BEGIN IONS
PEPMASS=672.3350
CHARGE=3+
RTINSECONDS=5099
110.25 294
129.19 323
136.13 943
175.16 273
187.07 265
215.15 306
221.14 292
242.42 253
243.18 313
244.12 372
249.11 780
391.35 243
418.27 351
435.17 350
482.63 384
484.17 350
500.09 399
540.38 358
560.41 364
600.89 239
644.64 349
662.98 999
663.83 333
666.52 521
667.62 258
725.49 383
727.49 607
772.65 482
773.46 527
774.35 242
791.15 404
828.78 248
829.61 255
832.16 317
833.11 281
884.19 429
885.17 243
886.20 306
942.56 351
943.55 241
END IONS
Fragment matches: y1 +R = 175.16, y7 = 727.49, y9 +SQ = 942.56, y10++ +H = 540.38, y14++ = 725.49, y14+++ = 484.17, y15++ +M = 791.15, y16++ +W = 884.19, b2 +(-17.03)-QH = 249.11, b3 +W = 435.17, b11++ = 644.64, a2 = 221.14, p-H2O+++ = 666.52, H immonium = 110.25, y9 isotope = 943.55
Candidate: (-17.03)-QHWMSVLAHSQPAELAAR 99%
Chemical formula: C89H135N27O25S
Bond coverage: 7 of 17
Observed mass: 2013.983 Da

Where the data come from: Proteins were digested with trypsin. Fragmentation was carried out by HCD, with Orbitrap Fusion as the instrument. The fragment scans are low resolution (about ±0.5 m/z).